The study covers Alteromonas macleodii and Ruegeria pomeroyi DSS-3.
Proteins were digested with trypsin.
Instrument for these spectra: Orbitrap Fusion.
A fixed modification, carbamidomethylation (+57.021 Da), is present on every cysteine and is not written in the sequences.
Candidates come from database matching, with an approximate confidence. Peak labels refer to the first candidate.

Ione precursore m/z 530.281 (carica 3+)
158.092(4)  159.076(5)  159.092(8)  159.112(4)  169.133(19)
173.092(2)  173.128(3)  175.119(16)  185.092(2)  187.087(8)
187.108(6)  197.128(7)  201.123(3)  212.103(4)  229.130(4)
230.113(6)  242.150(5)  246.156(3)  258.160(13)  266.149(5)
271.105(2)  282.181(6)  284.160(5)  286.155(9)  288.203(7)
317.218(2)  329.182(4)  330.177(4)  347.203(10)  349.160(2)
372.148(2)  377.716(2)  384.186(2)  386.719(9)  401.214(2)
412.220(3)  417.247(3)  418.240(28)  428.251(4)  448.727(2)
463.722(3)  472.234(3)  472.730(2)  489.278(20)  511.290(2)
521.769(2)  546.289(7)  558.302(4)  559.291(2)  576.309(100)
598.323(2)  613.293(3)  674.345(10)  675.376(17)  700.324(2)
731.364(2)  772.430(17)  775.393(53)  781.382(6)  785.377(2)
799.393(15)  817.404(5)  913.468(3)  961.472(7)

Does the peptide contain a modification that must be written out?
Modifications to report: none.

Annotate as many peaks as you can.
y1 +R: 175.119
y2 +A: 246.156
y3 +T: 347.203
y4 +A: 418.240
y5 +A: 489.278
y6 +S: 576.309
y7 +V: 675.376
y8 +P: 772.430
y8²⁺: 386.719
b2 +VS: 187.108
b4 +LQ: 428.251
b9: 817.404
y1-NH3: 158.092
y2-NH3: 229.130
y3-NH3: 330.177
y4-NH3: 401.214
y6-H2O: 558.302
y8-H2O²⁺: 377.716
y12-H2O²⁺: 521.769
b3-H2O: 282.181
b5-H2O: 511.290
b6-H2O: 598.323
b9-H2O: 799.393
a2: 159.112
int SA: 159.076
int PV-CO: 169.133
int AT: 173.092
int SL-CO: 173.128
int SP: 185.092
int PV: 197.128
int SL: 201.123
int QT-H2O: 212.103
int QT: 230.113
int LQ: 242.150
int SPV-H2O: 266.149
int SPV: 284.160
int SLQ: 329.182

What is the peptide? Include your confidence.
VSLQTSGGSPVSAATAR
How sure: firm
Likely co-fragmented peptide: VWTQEELR/2 at m/z 530.77, with b2 286.155, y2 288.203, y3 417.247, y4 546.289, y5 674.345, y6 775.393, y7 961.472